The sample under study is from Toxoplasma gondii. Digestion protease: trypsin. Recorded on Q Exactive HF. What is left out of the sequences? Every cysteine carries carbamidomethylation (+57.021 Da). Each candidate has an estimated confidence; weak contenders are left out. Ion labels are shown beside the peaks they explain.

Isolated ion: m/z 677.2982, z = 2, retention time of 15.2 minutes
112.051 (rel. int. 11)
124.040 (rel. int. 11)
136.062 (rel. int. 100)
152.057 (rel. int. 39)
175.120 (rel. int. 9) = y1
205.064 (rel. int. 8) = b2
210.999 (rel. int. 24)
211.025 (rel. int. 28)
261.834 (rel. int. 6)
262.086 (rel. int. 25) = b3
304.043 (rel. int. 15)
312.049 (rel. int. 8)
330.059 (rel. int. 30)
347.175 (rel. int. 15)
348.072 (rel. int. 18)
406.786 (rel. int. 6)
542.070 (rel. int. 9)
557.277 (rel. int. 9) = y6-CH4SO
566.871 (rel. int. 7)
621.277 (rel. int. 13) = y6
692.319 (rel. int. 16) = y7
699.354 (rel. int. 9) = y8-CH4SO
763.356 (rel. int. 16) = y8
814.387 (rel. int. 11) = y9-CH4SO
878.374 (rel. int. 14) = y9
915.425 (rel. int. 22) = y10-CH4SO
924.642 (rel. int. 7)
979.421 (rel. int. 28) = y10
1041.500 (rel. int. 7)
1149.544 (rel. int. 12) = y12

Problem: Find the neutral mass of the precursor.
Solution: With 1.00728 as the proton mass, (m/z − 1.00728) × 2 = 1352.582 Da.

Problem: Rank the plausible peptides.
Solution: GM[Oxidation]GLTDAAAM[Oxidation]NGGR
Confidence in the match: almost certain